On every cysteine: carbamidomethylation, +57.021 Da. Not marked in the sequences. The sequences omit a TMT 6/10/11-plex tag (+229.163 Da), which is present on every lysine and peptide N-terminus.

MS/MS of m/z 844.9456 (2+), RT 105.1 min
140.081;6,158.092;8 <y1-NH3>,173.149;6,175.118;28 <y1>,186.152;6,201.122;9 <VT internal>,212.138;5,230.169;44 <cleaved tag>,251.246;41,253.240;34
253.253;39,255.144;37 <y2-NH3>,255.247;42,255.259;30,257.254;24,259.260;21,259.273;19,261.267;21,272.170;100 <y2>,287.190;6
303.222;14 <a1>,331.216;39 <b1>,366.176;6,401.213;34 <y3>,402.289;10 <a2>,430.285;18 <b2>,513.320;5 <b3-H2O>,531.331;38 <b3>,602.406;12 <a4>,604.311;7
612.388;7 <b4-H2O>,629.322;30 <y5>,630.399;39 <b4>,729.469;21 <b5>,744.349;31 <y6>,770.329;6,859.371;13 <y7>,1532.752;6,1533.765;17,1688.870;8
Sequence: TVTVVTN(+0.98)DLDEPR
Reliability: 98%
Modifications: deamidation on N7; Monoisotopic mass: 1687.8831 Da; Mass error: -3.8 ppm; Measured neutral mass: 1687.877 Da

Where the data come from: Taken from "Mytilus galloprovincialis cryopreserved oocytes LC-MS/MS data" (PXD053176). The sample was taken from Mytilus galloprovincialis. Recorded for this sample: material: oocytes; multiplexed conditions: seawater control, DMSO 1.5 M, ethylene glycol 1.5 M, each cryoprotectant with flash freezing or monitored slow freezing; fraction: 1. The proteins underwent trypsin digestion. Instrument | LTQ Orbitrap Elite.